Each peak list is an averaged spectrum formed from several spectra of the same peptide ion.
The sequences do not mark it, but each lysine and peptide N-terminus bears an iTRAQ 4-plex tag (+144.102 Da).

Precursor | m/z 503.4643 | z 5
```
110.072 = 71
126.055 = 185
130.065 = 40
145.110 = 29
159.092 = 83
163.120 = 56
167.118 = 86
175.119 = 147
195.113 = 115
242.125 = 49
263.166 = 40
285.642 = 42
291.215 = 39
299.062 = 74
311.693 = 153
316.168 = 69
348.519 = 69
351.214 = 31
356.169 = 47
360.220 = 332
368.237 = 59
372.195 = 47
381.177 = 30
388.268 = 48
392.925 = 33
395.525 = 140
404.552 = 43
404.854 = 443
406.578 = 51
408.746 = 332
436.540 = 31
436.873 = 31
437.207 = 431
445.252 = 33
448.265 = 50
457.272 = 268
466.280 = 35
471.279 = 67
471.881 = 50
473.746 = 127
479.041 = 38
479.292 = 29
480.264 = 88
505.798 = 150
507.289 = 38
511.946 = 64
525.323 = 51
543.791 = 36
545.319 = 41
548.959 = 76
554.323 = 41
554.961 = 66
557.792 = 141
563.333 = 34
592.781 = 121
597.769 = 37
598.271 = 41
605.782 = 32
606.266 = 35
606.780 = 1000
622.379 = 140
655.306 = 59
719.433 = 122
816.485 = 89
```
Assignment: RRRS(ph)PS(ph)PAPPPPPPPPPPRR
Match probability: 99%
Modifications: phosphorylation on S4 and phosphorylation on S6
Bond coverage: 11 of 19
From protein: Serine/arginine repetitive matrix protein 1 (Srrm1, Q52KI8)
Organism: Mus musculus
Order taken from the database: R1-P7, P17-R19
Fragment annotation: b8 2+ (606.780), b8 3+ (404.854), b9 3+ (437.207), y7 2+ (408.746), y6 2+ (360.220), y8 2+ (457.272), y5 2+ (311.693), y9 2+ (505.798), y1 (175.119), b8-H3PO4 2+ (557.792), y5 (622.379), b6-H3PO4 2+ (473.746), y6 (719.433), int. PP (195.113), y7 (816.485), int. PP-CO (167.118), b9 2+ (655.306), y4 (525.323), int. PPPR (448.265), b8-NH3 2+ (598.271), int. PPPPR (545.319), y10 2+ (554.323), y4 2+ (263.166), b8-H2O 2+ (597.769), int. PPR (351.214), b7 3+ (381.177), cleaved tag (145.110)

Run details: The sample originates from Mus musculus. MS/MS fragmentation: HCD.